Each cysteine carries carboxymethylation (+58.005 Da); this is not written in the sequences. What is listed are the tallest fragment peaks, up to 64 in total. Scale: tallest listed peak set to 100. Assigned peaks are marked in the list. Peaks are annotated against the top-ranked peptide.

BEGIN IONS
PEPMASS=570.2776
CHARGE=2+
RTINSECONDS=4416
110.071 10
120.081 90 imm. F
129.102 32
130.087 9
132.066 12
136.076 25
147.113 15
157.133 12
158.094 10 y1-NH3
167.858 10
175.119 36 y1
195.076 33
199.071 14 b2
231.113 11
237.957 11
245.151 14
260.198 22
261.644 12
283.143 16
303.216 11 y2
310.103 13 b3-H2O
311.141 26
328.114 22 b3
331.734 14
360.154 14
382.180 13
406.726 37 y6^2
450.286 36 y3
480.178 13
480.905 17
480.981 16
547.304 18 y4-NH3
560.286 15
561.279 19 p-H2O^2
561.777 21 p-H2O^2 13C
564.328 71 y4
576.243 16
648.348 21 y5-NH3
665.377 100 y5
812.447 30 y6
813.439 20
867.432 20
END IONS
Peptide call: [Gln->pyro-Glu]-QSEFTNFKR (very strong)
Mods: cyclisation to pyroglutamate on the N-terminus
Elemental formula: C51H74N14O16
Theoretical neutral mass: 1138.5407 Da
Error: -0.1 ppm
Explained intensity: 56%
Backbone bonds with an ion: 7 of 8
Protein's organism: Homo sapiens
Residues the ladder does not order: Q1-S2

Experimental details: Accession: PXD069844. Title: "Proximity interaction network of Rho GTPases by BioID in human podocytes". The sample was obtained from Homo sapiens. The sample: material: immortalized podocytes, streptavidin pulldown; treatment: BioID bait Rac1; genotype: nucleotide-free mutant. For digestion, trypsin was used. Data were collected on Orbitrap Fusion.